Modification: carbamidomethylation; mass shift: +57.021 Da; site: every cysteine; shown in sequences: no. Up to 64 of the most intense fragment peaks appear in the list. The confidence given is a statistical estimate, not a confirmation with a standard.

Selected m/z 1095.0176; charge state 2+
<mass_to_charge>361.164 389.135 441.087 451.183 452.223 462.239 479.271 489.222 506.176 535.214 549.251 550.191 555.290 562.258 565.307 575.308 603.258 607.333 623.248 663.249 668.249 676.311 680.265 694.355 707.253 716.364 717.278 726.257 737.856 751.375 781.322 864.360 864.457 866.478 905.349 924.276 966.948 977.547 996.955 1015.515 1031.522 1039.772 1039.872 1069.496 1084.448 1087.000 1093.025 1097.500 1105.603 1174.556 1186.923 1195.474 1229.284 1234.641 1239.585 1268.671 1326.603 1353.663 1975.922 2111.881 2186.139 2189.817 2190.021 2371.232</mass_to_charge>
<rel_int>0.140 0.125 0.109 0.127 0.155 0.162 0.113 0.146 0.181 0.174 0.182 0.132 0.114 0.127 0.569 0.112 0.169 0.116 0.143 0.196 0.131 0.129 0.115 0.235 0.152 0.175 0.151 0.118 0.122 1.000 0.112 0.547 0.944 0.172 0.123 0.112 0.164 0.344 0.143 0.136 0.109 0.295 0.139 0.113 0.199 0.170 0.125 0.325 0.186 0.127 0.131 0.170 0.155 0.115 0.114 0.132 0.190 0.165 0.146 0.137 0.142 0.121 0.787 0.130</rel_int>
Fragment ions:
751.375: y6
864.457: y7
565.307: y4
864.360: b7
977.547: y8
694.355: y5
1084.448: b9
1105.603: y9
1195.474: b10-NH3
603.258: b5-H2O
462.239: internal GYQL
452.223: y3
1975.922: y16-NH3
996.955: y16^2
1268.671: y10
Candidate peptides:
* [+26.0157]-AVYTCNEGYQLLGEINYR	fairly high, 85%
Modified residues: an acetaldehyde adduct on the N-terminus; Matched intensity: 40%; Bonds covered: 10 of 17; Organism: Homo sapiens; Neutral mass: 2188.021 Da

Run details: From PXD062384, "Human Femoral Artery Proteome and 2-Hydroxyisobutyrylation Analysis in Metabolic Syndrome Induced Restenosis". Species sampled: Homo sapiens. The protease here was trypsin. The data come from timsTOF Pro. Peaks come from MaxQuant's processed lists, in which most multiply charged fragments are given as 1+.